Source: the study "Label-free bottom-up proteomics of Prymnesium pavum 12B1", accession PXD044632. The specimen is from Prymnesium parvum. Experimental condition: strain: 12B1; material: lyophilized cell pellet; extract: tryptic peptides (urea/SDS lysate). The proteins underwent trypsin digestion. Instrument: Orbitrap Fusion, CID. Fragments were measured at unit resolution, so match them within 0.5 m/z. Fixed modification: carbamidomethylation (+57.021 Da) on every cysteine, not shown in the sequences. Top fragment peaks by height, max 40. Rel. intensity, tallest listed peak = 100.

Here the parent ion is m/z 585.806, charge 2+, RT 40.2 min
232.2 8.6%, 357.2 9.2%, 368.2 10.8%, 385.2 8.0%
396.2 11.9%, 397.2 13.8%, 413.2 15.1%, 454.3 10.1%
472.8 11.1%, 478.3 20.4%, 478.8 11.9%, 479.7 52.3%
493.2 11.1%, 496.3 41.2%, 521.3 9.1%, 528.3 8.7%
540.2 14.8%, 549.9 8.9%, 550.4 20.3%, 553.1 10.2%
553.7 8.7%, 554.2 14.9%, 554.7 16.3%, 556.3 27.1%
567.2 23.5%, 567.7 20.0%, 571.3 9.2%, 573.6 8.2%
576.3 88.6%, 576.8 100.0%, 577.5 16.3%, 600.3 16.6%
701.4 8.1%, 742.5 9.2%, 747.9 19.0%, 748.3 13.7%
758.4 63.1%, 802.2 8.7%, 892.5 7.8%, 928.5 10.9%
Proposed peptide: GGQGIGTPDQIK, probability 0.90
Molecular formula: C49H83N15O18 | Calculated mass: 1169.6041 Da | Explained intensity: 34% | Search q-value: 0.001 | Organism: Prymnesium parvum | Order not shown by the fragments: G1-Q3, G4-I5, P8-K12
Ion assignments: {"a5": 385.2, "b5-NH3": 396.2, "b5": 413.2, "b7-H2O": 553.1, "b7-NH3": 554.2, "b7": 571.3, "precursor-H2O^2": 576.8, "y5": 600.3, "y6": 701.4, "y7": 758.4, "y9": 928.5}